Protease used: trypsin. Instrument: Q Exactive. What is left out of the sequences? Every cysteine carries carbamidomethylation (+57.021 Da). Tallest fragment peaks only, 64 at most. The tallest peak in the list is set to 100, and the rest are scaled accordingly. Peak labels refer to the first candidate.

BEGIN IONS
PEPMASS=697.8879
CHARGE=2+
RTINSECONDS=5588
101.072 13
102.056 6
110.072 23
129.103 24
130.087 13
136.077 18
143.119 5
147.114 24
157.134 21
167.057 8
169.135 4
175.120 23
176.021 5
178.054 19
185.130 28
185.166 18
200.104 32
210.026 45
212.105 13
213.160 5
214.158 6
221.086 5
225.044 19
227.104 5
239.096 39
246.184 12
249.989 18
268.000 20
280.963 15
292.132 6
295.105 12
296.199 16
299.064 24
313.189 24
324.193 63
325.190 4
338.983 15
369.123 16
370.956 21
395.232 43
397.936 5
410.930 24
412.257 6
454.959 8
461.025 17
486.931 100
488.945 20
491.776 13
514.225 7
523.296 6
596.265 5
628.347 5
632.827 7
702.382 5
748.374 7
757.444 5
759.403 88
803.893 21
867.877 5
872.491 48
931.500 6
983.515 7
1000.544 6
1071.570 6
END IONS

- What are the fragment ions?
    147.114 y1
  246.184 y2
  702.382 y6
  759.403 y7
  872.491 y8
  1000.544 y9
  324.193 b3
  395.232 b4
  523.296 b5
  129.103 y1-H2O
  130.087 y1-NH3
  983.515 y9-NH3
  491.776 y9-H2O^2+
  296.199 a3
  313.189 internal IAQ
  412.257 internal VIAQ
  101.072 Q immonium
  102.056 E immonium

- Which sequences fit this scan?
  (-17.03)-QVIAQIGNENVVK
Posterior probability: 99%

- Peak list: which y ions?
  y1, y2, y6, y7, y8 and y9.

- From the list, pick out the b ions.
  b3, b4 and b5.